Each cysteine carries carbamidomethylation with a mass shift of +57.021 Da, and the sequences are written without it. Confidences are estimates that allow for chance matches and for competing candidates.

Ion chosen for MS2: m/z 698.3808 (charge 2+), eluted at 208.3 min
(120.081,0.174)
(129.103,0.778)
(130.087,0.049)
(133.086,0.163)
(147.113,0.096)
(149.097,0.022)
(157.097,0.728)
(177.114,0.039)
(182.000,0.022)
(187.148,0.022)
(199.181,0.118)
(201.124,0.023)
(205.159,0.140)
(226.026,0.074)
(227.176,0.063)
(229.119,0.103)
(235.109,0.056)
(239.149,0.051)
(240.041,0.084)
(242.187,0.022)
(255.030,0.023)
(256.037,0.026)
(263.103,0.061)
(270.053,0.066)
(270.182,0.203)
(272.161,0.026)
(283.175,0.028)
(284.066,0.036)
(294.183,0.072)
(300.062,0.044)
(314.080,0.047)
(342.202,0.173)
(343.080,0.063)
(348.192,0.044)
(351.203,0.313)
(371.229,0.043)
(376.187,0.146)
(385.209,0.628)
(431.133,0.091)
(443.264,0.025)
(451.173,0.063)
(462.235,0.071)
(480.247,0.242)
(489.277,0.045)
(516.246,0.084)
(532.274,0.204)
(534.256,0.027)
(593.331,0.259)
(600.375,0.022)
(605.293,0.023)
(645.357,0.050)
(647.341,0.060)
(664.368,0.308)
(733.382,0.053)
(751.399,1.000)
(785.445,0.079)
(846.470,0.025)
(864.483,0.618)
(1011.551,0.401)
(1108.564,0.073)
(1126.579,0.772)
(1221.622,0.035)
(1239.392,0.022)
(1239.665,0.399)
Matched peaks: y_1 at 147.113; y_2 at 294.183; y_3 at 351.203; y_4 at 480.247; y_5 at 593.331; y_6 at 664.368; y_7 at 751.399; y_8 at 864.483; y_9 at 1011.551; y_10 at 1126.579; y_11 at 1239.665; b_1 at 157.097; b_2 at 270.182; b_3 at 385.209; b_4 at 532.274; b_5 at 645.357; y_1-17 at 130.087; y_4-18 at 462.235; y_6-17 at 647.341; y_7-18 at 733.382; y_8-18 at 846.470; y_10-18 at 1108.564; a_1 at 129.103; a_2 at 242.187; int(LS) at 201.124; int(ID) at 229.119; int(DF-28) at 235.109; int(DF) at 263.103; int(LSA) at 272.161; int(FLS) at 348.192; int(IDF) at 376.187; immonium F at 120.081
Peptide call: [Carbamyl]-IIDFLSALEGFK (firm)
PTMs: carbamylation on the N-terminus
Molecular formula: C66H102N14O19
Explained intensity: 81%
Bond coverage: 11 of 11
Taxon: Homo sapiens
Neutral mass: 1394.747 Da

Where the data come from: In terms of species, the sample is from Homo sapiens. Sample conditions: run type: fraction series; strain: HEK293; material: cells; dose: 250 µg peptide; fraction: 01. Digestion protease: trypsin. The data were collected using HCD fragmentation.